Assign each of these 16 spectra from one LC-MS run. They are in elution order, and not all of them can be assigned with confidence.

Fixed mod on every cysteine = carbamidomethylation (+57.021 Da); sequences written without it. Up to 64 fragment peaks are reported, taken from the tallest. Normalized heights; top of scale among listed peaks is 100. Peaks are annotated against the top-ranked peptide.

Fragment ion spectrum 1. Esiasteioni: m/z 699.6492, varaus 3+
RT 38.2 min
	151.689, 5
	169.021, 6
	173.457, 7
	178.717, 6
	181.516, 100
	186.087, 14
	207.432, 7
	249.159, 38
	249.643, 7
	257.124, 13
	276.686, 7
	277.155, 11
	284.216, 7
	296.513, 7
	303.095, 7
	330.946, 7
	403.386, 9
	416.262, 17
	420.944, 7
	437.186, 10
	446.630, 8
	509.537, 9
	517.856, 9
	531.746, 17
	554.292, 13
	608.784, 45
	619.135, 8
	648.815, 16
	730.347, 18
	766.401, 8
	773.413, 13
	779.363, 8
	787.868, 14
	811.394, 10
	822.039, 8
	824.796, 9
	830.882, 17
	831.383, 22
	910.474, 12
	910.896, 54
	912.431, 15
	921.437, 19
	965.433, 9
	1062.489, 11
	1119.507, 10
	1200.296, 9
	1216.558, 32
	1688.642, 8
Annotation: 910.896 -> y16++, 249.159 -> a2+, 831.383 -> y15++ isotope, 730.347 -> y13++, 416.262 -> y4+, 830.882 -> y15++, 648.815 -> y12++, 773.413 -> y7+, 910.474 -> y8+, 277.155 -> b2+, 437.186 -> b3+
Leading candidate: LYCSNYDGDVHEIDVAAR (confidence 90%)
Theoretical neutral mass: 2095.9269 Da
Another precursor seems to contribute: NAAPSLAADAPGPGEYDTQPR (3+, m/z 700.00): 186.087 -> b2+, 257.124 -> b3+, 554.292 -> b6+, 811.394 -> b9+, 965.433 -> y8+, 1062.489 -> y9+, 1119.507 -> y10+, 1216.558 -> y11+

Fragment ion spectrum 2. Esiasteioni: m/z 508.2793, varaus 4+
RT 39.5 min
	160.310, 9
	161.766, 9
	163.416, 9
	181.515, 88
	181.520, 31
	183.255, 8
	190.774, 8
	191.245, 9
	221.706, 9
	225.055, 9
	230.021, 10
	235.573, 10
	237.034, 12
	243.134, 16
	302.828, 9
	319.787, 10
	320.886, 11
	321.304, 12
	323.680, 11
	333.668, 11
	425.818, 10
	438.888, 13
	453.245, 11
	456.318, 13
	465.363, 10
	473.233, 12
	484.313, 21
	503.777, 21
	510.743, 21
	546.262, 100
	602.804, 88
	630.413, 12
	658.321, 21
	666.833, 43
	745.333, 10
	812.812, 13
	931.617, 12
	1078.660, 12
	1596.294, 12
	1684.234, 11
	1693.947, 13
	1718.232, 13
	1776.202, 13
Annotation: 546.262 -> y9++, 602.804 -> y10++, 666.833 -> y11++, 510.743 -> y8++, 503.777 -> p-H2O++++, 484.313 -> b4+, 658.321 -> y11-NH3++, 456.318 -> a4+
Leading candidate: IKLELTQLAERQEAMEK (confidence 90%)
Theoretical neutral mass: 2029.0878 Da

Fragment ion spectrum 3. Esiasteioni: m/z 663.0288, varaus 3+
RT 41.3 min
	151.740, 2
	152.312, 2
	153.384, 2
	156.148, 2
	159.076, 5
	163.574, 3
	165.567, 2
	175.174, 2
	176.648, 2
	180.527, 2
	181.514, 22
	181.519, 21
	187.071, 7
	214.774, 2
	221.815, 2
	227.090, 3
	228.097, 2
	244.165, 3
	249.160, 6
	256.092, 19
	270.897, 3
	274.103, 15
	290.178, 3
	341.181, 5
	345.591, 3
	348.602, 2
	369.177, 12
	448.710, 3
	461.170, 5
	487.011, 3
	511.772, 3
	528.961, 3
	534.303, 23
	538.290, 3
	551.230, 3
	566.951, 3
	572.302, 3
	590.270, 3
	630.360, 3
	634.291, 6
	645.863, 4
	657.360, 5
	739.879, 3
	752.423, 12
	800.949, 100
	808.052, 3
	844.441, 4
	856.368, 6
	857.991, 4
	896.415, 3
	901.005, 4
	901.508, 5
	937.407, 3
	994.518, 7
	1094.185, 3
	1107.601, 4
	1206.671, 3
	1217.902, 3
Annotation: 800.949 -> y16++, 256.092 -> b3-H2O+, 274.103 -> b3+, 752.423 -> y15++, 369.177 -> b4-H2O+, 994.518 -> y10+, 187.071 -> b2+, 159.076 -> a2+, 901.508 -> y18++ isotope, 1107.601 -> y11+, 901.005 -> y18++, 1206.671 -> y12+
Leading candidate: DASLPPTVVLHQGVAQAGAR (confidence 90%)
Theoretical neutral mass: 1986.0647 Da

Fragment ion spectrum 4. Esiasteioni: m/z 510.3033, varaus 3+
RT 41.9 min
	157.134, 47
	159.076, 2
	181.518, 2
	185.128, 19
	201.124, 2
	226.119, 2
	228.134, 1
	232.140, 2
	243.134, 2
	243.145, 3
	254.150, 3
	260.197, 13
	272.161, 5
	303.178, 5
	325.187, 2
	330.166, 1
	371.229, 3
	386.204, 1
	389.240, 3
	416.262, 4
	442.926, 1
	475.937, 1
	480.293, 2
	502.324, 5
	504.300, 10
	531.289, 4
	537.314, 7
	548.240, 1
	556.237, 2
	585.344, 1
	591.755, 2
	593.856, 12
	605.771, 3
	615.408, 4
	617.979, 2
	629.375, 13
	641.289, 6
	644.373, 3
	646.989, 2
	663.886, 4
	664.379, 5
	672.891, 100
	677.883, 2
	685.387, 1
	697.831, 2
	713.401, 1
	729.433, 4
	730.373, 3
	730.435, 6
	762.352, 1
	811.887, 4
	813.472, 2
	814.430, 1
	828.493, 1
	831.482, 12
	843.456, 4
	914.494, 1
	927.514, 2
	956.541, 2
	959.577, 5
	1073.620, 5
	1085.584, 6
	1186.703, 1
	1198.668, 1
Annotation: 672.891 -> y12++, 157.134 -> a2+, 185.128 -> b2+, 629.375 -> y11++, 260.197 -> y2+, 593.856 -> y10++, 831.482 -> y7+, 504.300 -> p-H2O+++, 537.314 -> y9++, 730.435 -> y6+, 959.577 -> y8+, 664.379 -> y12-NH3++, 502.324 -> y4+, 1073.620 -> y9+, 272.161 -> b3+, 615.408 -> y5+, 729.433 -> y13++, 663.886 -> y12-H2O++, 371.229 -> y3-H2O+, 389.240 -> y3+, 254.150 -> b3-H2O+, 243.145 -> internal-NK, 159.076 -> internal-SA, 325.187 -> b4-H2O+, 201.124 -> internal-LS, 480.293 -> y8++, 813.472 -> y7-H2O+, 243.134 -> internal-IE, 228.134 -> internal-LN, 585.344 -> y10-NH3++, 914.494 -> b9+, 386.204 -> internal-SALN, 330.166 -> internal-TDI, 713.401 -> y6-NH3+, 1186.703 -> y10+
Leading candidate: ALSALNKTDIIEIK (confidence 99%)
Theoretical neutral mass: 1527.8872 Da

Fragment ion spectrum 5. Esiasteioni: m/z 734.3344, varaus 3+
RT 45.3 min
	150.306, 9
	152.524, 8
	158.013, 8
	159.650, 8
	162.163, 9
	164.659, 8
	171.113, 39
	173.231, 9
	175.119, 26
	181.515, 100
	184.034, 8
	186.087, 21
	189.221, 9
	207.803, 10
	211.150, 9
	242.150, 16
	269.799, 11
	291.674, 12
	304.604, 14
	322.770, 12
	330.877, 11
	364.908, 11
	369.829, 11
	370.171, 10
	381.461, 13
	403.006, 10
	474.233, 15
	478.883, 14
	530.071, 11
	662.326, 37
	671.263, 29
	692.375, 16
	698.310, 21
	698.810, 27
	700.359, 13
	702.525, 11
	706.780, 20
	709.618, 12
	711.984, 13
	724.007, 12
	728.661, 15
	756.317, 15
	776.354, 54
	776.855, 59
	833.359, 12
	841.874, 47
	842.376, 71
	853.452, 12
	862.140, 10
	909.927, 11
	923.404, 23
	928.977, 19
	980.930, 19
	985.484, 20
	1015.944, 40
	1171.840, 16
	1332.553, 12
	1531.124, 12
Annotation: 842.376 -> y15++ isotope, 776.855 -> y14++ isotope, 776.354 -> y14++, 841.874 -> y15++, 1015.944 -> y18++, 171.113 -> b2+, 662.326 -> y6+, 698.810 -> y12++ isotope, 175.119 -> y1+, 923.404 -> y16++, 698.310 -> y12++, 985.484 -> y9+, 242.150 -> b3+, 728.661 -> p-NH3+++, 833.359 -> y15-NH3++, 370.171 -> y3-NH3+
Leading candidate: AVANYMGVCSYSHVGAFPDR (confidence 90%)
Theoretical neutral mass: 2199.9830 Da

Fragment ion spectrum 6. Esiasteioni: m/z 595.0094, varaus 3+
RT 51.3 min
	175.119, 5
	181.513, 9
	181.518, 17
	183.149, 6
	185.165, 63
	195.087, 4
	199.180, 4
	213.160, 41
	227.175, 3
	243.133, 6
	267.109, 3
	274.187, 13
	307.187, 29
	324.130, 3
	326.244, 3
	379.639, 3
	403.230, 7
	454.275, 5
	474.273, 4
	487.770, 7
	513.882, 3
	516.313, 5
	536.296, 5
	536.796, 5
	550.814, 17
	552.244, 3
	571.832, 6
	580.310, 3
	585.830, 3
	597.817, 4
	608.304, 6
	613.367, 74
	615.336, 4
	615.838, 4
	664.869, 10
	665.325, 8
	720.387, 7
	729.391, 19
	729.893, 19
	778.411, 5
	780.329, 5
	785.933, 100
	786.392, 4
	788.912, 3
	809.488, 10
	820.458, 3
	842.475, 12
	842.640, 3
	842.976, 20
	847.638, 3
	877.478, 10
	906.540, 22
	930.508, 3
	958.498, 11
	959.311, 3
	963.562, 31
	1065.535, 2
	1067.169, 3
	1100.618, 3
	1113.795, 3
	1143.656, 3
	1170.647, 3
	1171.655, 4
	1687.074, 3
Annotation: 785.933 -> y14++, 613.367 -> y5+, 185.165 -> a2+, 213.160 -> b2+, 963.562 -> y9+, 307.187 -> y5++, 906.540 -> y8+, 842.976 -> y15++ isotope, 729.893 -> y13++ isotope, 729.391 -> y13++, 550.814 -> y10++, 274.187 -> y2+, 842.475 -> y15++, 809.488 -> y7+, 664.869 -> y12++, 877.478 -> b8+, 720.387 -> y13-H2O++, 487.770 -> b9++, 403.230 -> y3+, 243.133 -> internal-LE, 175.119 -> y1+, 536.796 -> b10++ isotope, 516.313 -> y4+, 536.296 -> b10++, 615.838 -> y11++ isotope, 1171.655 -> b11+ isotope, 615.336 -> y11++, 199.180 -> internal-LL-CO, 195.087 -> internal-HG, 324.130 -> internal-EHG, 585.830 -> b11++, 1170.647 -> b11+, 227.175 -> internal-LL, 267.109 -> internal-EH, 1100.618 -> y10+, 820.458 -> b7+, 326.244 -> b3+
Leading candidate: VLLEVEHGPPVPIEVR (confidence 99%)
Theoretical neutral mass: 1782.0040 Da

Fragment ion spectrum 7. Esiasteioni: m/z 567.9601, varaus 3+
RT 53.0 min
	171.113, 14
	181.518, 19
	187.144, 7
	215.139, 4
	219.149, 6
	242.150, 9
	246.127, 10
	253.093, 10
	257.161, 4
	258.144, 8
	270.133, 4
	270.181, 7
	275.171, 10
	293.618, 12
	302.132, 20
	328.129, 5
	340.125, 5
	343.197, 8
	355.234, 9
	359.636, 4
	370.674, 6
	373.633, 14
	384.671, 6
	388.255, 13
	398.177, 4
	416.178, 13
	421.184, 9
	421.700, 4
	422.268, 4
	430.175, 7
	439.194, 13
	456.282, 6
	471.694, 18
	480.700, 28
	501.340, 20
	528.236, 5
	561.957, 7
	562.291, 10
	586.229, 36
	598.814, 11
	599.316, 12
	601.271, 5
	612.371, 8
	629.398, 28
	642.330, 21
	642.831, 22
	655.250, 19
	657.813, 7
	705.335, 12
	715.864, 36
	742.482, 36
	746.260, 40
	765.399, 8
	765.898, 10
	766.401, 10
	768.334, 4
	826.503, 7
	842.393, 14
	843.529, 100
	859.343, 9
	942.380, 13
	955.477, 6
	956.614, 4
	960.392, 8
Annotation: 843.529 -> y7+, 746.260 -> b6+, 586.229 -> b5+, 742.482 -> y6+, 629.398 -> y5+, 480.700 -> b8++, 501.340 -> y4+, 471.694 -> b8-H2O++, 373.633 -> b6++, 388.255 -> y3+, 439.194 -> b4+, 942.380 -> b8-H2O+, 293.618 -> b5++, 562.291 -> p-H2O+++ isotope, 253.093 -> b2+, 275.171 -> y2+, 242.150 -> internal-LQ, 355.234 -> internal-LQL, 859.343 -> b7+, 421.184 -> b4-H2O+, 612.371 -> y5-NH3+, 960.392 -> b8+, 343.197 -> internal-TLQ, 258.144 -> y2-NH3+, 826.503 -> y7-NH3+, 187.144 -> internal-IT-CO, 657.813 -> b11++, 430.175 -> b7++, 561.957 -> p-H2O+++, 456.282 -> internal-ITLQ, 601.271 -> b10++, 528.236 -> b9-H2O++, 340.125 -> b3+, 956.614 -> y8+, 215.139 -> internal-IT, 422.268 -> y7++, 257.161 -> y2-H2O+
Leading candidate: DHSVM[Oxidation]CITLQLLQK (confidence 99%)
Theoretical neutral mass: 1700.8590 Da
Another precursor seems to contribute: GLVFSGALLHGCEALR (3+, m/z 567.30): 171.113 -> b2+, 270.181 -> b3+, 705.335 -> y6+, 842.393 -> y7+, 955.477 -> y8+

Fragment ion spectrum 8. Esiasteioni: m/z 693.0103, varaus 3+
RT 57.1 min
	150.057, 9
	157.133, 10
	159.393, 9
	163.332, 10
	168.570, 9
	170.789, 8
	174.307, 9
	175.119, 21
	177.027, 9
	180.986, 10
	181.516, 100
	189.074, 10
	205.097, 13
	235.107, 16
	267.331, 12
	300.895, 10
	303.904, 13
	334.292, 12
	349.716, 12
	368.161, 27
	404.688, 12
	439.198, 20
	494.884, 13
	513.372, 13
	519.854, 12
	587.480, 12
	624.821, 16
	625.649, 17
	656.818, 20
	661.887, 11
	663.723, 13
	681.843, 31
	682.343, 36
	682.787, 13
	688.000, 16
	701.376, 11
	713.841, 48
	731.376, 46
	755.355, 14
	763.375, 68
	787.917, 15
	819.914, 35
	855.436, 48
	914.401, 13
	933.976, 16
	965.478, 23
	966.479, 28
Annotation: 763.375 -> y13++, 855.436 -> y15++, 713.841 -> y12++, 731.376 -> y13-CH4SO++, 682.343 -> y12-CH4SO++ isotope, 819.914 -> y14++, 681.843 -> y12-CH4SO++, 368.161 -> b3+, 965.478 -> y17++, 175.119 -> y1+, 439.198 -> b4+, 656.818 -> y11++, 624.821 -> y11-CH4SO++, 787.917 -> y14-CH4SO++, 205.097 -> b2+
Leading candidate: FGYALVNGTIGM[Oxidation]YDRLDR (confidence 90%)
Theoretical neutral mass: 2076.0099 Da

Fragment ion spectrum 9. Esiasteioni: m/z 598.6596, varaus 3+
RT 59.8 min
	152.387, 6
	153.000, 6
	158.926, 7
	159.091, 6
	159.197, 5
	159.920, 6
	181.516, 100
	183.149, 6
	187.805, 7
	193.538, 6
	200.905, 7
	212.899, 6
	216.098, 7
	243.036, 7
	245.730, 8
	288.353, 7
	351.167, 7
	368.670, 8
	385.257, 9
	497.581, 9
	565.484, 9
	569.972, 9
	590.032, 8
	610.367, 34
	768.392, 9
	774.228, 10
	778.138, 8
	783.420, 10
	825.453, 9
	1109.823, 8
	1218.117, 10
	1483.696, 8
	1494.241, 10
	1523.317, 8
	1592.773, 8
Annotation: 610.367 -> y5+, 825.453 -> y7+, 385.257 -> y3+, 216.098 -> b3+, 159.091 -> immonium W
Leading candidate: SGALQLWNVSQPQPLR (confidence 90%)
Theoretical neutral mass: 1792.9584 Da

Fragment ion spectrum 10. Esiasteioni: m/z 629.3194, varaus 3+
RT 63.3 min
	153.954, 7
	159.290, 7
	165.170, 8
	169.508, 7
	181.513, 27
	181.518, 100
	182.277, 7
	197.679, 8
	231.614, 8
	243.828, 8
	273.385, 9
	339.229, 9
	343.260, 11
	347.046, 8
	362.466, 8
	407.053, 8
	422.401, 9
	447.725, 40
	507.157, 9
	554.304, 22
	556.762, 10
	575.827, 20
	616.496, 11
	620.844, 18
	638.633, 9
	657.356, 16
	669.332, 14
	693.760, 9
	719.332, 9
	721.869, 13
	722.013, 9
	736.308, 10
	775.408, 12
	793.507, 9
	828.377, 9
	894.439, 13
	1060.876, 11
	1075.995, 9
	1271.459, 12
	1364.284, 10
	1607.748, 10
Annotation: 447.725 -> y8++, 554.304 -> y5+, 669.332 -> y6+, 894.439 -> y8+
Leading candidate: AAAILFEEFPQDPNAPR (confidence 60%)

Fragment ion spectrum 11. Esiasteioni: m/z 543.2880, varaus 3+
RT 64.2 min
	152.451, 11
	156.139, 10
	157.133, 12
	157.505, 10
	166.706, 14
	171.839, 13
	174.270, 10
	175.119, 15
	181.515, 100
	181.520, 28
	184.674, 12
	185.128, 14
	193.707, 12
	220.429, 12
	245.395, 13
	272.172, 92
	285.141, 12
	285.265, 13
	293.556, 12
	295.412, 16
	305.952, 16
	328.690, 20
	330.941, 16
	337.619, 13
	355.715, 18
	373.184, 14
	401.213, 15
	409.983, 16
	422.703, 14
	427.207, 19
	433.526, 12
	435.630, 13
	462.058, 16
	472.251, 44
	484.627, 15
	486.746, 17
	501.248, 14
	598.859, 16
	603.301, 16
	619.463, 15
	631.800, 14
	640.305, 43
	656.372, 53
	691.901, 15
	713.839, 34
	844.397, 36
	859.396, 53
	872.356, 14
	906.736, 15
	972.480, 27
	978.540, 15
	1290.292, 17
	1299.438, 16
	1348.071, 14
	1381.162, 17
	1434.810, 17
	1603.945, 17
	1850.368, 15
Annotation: 272.172 -> y2+, 859.396 -> b10+, 656.372 -> y6+, 472.251 -> y4+, 972.480 -> b11+, 328.690 -> y6++, 175.119 -> y1+, 401.213 -> y3+, 501.248 -> b6+
Leading candidate: AAGGIMTAADILAAEPR (confidence 90%)
Theoretical neutral mass: 1626.8399 Da

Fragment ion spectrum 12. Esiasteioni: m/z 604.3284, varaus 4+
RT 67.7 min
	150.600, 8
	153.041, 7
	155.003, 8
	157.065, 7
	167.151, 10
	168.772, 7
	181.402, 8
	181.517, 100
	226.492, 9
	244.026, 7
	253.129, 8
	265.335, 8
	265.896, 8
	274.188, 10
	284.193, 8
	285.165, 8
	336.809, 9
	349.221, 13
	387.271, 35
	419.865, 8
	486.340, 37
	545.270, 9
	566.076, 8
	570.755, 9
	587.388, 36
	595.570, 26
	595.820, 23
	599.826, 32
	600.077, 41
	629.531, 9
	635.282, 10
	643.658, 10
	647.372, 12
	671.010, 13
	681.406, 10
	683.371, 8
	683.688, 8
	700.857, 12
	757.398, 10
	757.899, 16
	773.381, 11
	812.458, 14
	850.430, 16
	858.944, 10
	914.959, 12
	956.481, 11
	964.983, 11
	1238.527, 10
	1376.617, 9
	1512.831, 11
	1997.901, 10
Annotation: 600.077 -> p-NH3++++, 486.340 -> y4+, 587.388 -> y5+, 387.271 -> y3+, 599.826 -> p-H2O++++, 757.899 -> b12++ isotope, 850.430 -> b14++, 812.458 -> y7-H2O+, 349.221 -> y6-H2O++, 700.857 -> b11++, 964.983 -> b16++, 773.381 -> b6+, 274.188 -> y2+, 643.658 -> b16+++, 757.398 -> b12++, 545.270 -> b4+
Leading candidate: KWTEVEQLEKELADQTVLVR (confidence 90%)
Theoretical neutral mass: 2413.2853 Da

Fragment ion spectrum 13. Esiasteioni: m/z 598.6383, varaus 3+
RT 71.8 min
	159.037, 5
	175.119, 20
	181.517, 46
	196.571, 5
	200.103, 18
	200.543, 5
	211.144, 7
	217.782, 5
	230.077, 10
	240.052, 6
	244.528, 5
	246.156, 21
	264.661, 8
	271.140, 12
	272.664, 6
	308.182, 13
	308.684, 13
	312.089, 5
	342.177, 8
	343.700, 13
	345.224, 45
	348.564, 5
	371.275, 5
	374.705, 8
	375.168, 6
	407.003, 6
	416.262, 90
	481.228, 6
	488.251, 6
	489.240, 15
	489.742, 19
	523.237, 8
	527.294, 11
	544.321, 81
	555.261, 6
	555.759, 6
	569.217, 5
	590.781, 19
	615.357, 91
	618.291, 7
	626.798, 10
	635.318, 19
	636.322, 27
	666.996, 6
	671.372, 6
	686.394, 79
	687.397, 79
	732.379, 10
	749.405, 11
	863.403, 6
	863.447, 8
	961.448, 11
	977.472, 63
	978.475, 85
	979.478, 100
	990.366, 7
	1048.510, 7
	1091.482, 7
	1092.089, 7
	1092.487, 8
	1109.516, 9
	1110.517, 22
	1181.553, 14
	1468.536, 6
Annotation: 615.357 -> y6+, 416.262 -> y4+, 544.321 -> y5+, 686.394 -> y7+, 977.472 -> b8+, 345.224 -> y3+, 246.156 -> y2+, 175.119 -> y1+, 635.318 -> b5+, 200.103 -> internal-AQ, 343.700 -> y7++, 308.182 -> y6++, 271.140 -> internal-AAQ, 527.294 -> y5-NH3+, 230.077 -> internal-ND, 1092.487 -> b9-NH3+ isotope, 342.177 -> internal-AAQA, 211.144 -> b2+, 1091.482 -> b9-NH3+, 618.291 -> b5-NH3+, 488.251 -> b4+, 375.168 -> internal-PYN, 272.664 -> y5++
Leading candidate: LPYNFLNDMAAQAVAR (confidence 99%)
Theoretical neutral mass: 1792.8930 Da

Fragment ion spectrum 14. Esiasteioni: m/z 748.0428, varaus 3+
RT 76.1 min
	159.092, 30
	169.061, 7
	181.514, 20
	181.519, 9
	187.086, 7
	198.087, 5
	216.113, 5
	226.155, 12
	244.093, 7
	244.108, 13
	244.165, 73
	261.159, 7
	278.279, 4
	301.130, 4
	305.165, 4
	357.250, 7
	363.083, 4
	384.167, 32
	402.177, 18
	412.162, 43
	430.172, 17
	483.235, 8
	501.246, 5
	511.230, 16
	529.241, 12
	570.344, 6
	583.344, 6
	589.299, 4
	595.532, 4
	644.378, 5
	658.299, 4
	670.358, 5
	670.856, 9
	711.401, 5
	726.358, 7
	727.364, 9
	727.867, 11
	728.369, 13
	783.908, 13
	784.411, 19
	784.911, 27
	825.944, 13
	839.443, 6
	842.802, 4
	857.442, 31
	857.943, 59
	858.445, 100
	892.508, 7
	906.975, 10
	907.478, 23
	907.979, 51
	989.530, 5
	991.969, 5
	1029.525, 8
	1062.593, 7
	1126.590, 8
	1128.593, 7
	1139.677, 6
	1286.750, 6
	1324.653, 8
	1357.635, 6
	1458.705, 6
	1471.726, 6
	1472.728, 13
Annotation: 858.445 -> y14++ 2nd isotope, 244.165 -> y2+, 857.943 -> y14++ isotope, 412.162 -> b4-H2O+, 857.442 -> y14++, 159.092 -> immonium W, 784.911 -> y13++ 2nd isotope, 784.411 -> y13++ isotope, 402.177 -> a4+, 430.172 -> b4+, 511.230 -> b5-H2O+, 783.908 -> y13++, 728.369 -> y12++ 2nd isotope, 529.241 -> b5+, 226.155 -> y2-H2O+, 727.867 -> y12++ isotope, 906.975 -> y15++, 727.364 -> y12++, 357.250 -> y3+, 169.061 -> b2-H2O+, 244.093 -> b3+, 501.246 -> a5+, 301.130 -> internal-GGW, 658.299 -> b6-H2O+
Leading candidate: EGGWVFLDNVHLM[Oxidation]QGWIPK (confidence 90%)
Theoretical neutral mass: 2241.1041 Da

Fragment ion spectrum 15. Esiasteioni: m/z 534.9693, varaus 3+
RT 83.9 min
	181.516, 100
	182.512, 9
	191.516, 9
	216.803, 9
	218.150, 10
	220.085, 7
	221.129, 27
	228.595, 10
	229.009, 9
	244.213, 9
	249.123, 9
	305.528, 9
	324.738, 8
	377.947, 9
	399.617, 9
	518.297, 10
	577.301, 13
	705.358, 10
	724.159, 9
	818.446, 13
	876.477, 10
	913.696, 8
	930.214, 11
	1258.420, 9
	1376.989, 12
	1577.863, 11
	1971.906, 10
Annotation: 221.129 -> a2+, 577.301 -> y5+, 818.446 -> y7+, 218.150 -> y2+, 518.297 -> b5+, 705.358 -> y6+, 249.123 -> b2+
Leading candidate: TFVAVLGPLQDIMAK (confidence 90%)
Theoretical neutral mass: 1601.8851 Da

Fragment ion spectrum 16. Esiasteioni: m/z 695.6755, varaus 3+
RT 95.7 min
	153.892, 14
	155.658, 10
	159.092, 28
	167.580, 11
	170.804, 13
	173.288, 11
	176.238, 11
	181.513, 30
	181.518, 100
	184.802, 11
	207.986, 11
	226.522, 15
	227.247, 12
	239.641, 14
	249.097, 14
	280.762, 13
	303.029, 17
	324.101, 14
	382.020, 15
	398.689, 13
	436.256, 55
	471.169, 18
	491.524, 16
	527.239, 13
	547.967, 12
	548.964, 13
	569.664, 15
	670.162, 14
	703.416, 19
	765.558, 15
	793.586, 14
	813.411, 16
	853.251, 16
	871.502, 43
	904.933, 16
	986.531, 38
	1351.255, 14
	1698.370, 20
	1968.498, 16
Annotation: 436.256 -> y8++, 871.502 -> y8+, 986.531 -> y9+, 159.092 -> immonium W, 703.416 -> y6+, 471.169 -> b3+, 324.101 -> b2+
Leading candidate: YCFISEWLDPASGILWK (confidence 90%)
Theoretical neutral mass: 2084.0077 Da

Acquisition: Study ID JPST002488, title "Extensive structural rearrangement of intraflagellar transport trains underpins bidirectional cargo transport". Species sampled: Chlamydomonas reinhardtii. The study determines the structure of retrograde intraflagellar transport trains in Chlamydomonas cilia using cryo-electron tomography and in situ cross-linking mass spectrometry. Cilia from a temperature-sensitive dynein-2 mutant, shifted to the restrictive temperature to enrich retrograde trains, were cross-linked with DSSO during deciliation. Size-exclusion fractions of the digest were analysed by LC-MS in two independent preparations. Sample conditions: strain: CC-4422 (dhc1b-3, mt+); genotype: dhc1b-3 temperature-sensitive dynein-2 heavy chain mutant; material: cilia; treatment: 34 °C for 10 hours, in situ DSSO cross-linking; medium: Tris-acetate-phosphate (TAP); extract: DSSO cross-linked peptides, size exclusion chromatography fraction; fraction: SEC C4. The sample was digested using trypsin. Which instrument? Orbitrap Eclipse.